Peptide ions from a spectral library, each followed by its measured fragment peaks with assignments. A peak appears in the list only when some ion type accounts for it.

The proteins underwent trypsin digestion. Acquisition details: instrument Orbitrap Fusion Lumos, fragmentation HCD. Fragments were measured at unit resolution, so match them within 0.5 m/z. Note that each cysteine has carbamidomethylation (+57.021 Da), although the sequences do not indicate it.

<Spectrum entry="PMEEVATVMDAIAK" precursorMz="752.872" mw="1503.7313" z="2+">
<m_z>201.1 229.1 358.2 402.3 487.3 517.3 586.3 648.4 831.5 848.5 919.5 920.5 1018.6 1147.7 1276.7 1277.7 1407.7</m_z>
<rel>373 214 289 113 365 122 280 124 1000 210 447 163 163 161 244 172 116</rel>
<annotation>"a2+ or y2-NH3+" "b2+" "b3+" "y4+" "b4+" "y5+" "b5+" "y6+" "y8-NH3+" "y8+" "y9+" "y9+ 13C" "y10+" "y11+" "y12+" "y12+ 13C" "y13+"</annotation>
</Spectrum>
How sure: 99%

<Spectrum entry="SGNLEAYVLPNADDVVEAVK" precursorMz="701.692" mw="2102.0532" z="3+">
<m_z>259.1 446.3 484.3 545.4 555.3 572.3 579.0 635.5 644.5 717.3 718.3 719.4 735.4 736.4 759.5 760.5 817.4 818.4 834.5 835.5 874.5 875.4 945.5 946.5 1059.6 1060.6 1139.6 1156.7 1157.6</m_z>
<rel>114 103 80 168 126 127 1000 126 94 96 209 89 243 79 177 79 219 110 212 112 255 103 241 141 312 178 97 665 471</rel>
<annotation>"b3+" "y4+" "b5-NH3+" "y5+" "b6-NH3+" "b6+" "y11++" "y12++" "y6+" "b7-H2O+" "b7-NH3+" "b7-NH3+ 13C" "b7+" "b7+ 13C" "y7+" "y7+ 13C" "b8-NH3+" "b8-NH3+ 13C" "b8+" "b8+ 13C" "y8+" "y8+ 13C" "y9+" "y9+ 13C" "y10+" "y10+ 13C" "y11-NH3+" "y11+" "y11+ 13C"</annotation>
</Spectrum>
How sure: 99%

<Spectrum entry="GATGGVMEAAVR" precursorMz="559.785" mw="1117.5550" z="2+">
<m_z>175.2 212.1 230.1 269.2 274.1 287.2 326.2 344.2 345.2 415.3 416.2 425.2 486.9 522.3 545.3 546.3 551.1 676.3 677.3 775.5 776.4 832.5 833.6 889.5 890.5 990.6 991.5</m_z>
<rel>45 35 81 84 42 96 47 51 101 36 232 138 117 50 377 92 101 1000 278 172 70 405 169 457 269 114 41</rel>
<annotation>"y1+" "b3-H2O+" "b3+" "b4-H2O+" "y2+" "b4+" "b5-H2O+" "b5+" "y3+" "a6+" "y4+" "b6-H2O+" "y10-H2O++" "y11-H2O++" "y5+" "y5+ 13C" "precursor-H2O++" "y6+" "y6+ 13C" "y7+" "y7+ 13C" "y8+" "y8+ 13C" "y9+" "y9+ 13C" "y10+" "y10+ 13C"</annotation>
</Spectrum>
How sure: 99%